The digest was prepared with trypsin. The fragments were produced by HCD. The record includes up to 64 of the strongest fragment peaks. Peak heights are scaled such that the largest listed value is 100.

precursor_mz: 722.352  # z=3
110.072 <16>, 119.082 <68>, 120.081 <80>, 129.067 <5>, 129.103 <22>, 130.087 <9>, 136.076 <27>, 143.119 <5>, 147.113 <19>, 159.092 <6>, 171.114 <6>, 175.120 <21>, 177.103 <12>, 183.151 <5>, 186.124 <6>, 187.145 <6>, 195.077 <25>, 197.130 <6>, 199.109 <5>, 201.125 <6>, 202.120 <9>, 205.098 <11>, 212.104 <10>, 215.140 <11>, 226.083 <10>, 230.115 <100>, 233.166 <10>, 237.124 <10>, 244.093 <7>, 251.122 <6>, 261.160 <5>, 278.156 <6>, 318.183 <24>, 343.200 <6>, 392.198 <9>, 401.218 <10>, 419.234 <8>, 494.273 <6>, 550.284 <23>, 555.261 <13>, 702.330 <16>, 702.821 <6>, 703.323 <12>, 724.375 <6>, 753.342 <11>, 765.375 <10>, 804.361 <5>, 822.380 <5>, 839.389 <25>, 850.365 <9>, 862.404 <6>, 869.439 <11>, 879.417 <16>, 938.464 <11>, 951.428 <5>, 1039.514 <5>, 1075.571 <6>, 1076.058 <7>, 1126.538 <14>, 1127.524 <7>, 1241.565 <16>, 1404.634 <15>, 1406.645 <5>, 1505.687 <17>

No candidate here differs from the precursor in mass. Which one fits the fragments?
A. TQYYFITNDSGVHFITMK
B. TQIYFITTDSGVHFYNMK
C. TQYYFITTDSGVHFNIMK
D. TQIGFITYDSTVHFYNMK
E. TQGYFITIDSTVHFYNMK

D, namely TQIGFITYDSTVHFYNMK. Number of matched b and y ions: 4 for A, 9 for B, 4 for C, 16 for D and 11 for E.

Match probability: 99%
Matched peaks:
m/z 230.115: b2
m/z 120.081: Imm-F
m/z 136.076: Imm-Y
m/z 839.389: y6
m/z 318.183: int. IGF
m/z 129.103: y1-H2O
m/z 147.113: y1
m/z 1505.687: y12
m/z 702.330: y5
m/z 1241.565: y10
m/z 110.072: Imm-H
m/z 1404.634: y11
m/z 1126.538: b10
m/z 555.261: y4
m/z 177.103: int. GF-CO
m/z 205.098: int. GF
m/z 215.140: int. IT
m/z 753.342: y12²⁺
m/z 938.464: y7
m/z 233.166: int. FI-CO
m/z 212.104: b2-H2O
m/z 130.087: y1-NH3
m/z 202.120: a2
m/z 392.198: y3
m/z 419.234: int. GFIT
m/z 197.130: int. IT-H2O
m/z 278.156: y2
m/z 702.821: y11²⁺
m/z 343.200: b3
m/z 201.125: int. TV
m/z 187.145: int. IT-CO
m/z 171.114: int. IG
m/z 143.119: int. IG-CO
m/z 1039.514: b9
m/z 261.160: int. FI